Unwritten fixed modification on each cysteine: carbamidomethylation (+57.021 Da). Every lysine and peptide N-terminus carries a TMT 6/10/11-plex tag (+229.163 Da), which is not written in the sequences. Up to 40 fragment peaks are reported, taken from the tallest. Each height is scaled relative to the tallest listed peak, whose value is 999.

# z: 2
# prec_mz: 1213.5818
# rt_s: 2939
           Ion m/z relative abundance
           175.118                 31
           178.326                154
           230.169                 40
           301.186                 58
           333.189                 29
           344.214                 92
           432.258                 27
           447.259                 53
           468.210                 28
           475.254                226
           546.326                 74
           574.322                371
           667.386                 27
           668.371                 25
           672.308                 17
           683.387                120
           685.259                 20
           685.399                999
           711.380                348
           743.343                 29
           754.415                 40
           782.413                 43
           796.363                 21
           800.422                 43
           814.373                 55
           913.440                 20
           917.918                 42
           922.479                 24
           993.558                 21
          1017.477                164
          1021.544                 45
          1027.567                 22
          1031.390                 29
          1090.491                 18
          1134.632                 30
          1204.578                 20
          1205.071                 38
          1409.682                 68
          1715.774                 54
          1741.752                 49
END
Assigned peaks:
175.12  y1
333.19  y3
432.26  y4
685.40  y7
800.42  y8
1017.48  y10
1715.77  y16
344.21  b1
475.25  b2
574.32  b3
711.38  b4
922.48  b6
1021.54  b7
1134.63  b8
1409.68  b10
1741.75  b13
667.39  y7-H2O
668.37  y7-NH3
782.41  y8-H2O
917.92  y17-H2O 2+
447.26  a2
546.33  a3
683.39  a4
1204.58  precursor-H2O 2+
1205.07  precursor-NH3 2+
230.17  whole tag
Proposed peptide: NMVHPNVICDGCN[+0.9840]GPVVGTR
Confidence in the match: firm
Modifications: deamidation on N13; Chemical formula: C97[13C]4H165N30[15N]O32S3; Monoisotopic mass: 2425.1504 Da; Precursor mass error: -0.5 ppm; Backbone bonds with an ion: 13 of 19; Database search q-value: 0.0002; Protein match: Sequestosome-1 (SQSTM1, Q13501); Protein positions: 120-139; Protein's organism: Homo sapiens; Stretches of unproven order: P5-N6, C9-D10, G11-C12, G14-V16, G18-T19

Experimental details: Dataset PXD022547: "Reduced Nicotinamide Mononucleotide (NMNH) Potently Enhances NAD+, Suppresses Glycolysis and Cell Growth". organism=Homo sapiens. Sample details: material: cultured cells. Enzyme used for proteolysis: trypsin. Fragmentation: HCD; instrument: Orbitrap Fusion Lumos.